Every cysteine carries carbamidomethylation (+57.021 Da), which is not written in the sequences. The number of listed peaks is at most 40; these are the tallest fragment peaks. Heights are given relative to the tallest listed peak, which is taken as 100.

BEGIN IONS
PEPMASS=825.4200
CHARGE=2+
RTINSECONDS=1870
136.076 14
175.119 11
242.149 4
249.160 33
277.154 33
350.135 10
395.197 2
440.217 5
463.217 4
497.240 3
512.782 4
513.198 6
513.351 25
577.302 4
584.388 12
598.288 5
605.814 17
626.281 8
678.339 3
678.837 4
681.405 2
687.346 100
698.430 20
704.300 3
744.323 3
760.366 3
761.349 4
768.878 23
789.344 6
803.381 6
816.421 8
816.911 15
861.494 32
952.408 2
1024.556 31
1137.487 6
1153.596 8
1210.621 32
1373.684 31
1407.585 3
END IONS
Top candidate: LYYGEYYNAPLKR (99%)
Modified residues: none
Backbone bonds with an ion: 10 of 12
Neutral mass: 1648.825 Da
Peak identities:
y1 175.119
y4 513.351
y5 584.388
y6 698.430
y7 861.494
y8 1024.556
y8^2+ 512.782
y9 1153.596
y9^2+ 577.302
y10 1210.621
y10^2+ 605.814
y11 1373.684
y11^2+ 687.346
y12^2+ 768.878
b2 277.154
b3 440.217
b4 497.240
b5 626.281
b6 789.344
b7 952.408
b9 1137.487
y6-NH3 681.405
y11-H2O^2+ 678.339
y11-NH3^2+ 678.837
y12-NH3^2+ 760.366
a2 249.160
a5 598.288
a6 761.349
prec-H2O^2+ 816.421
prec-NH3^2+ 816.911
YGE internal 350.135
YYGE internal 513.198
immonium Y 136.076

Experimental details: Precursor fragmentation: HCD. These are synthetic peptides, not a digest.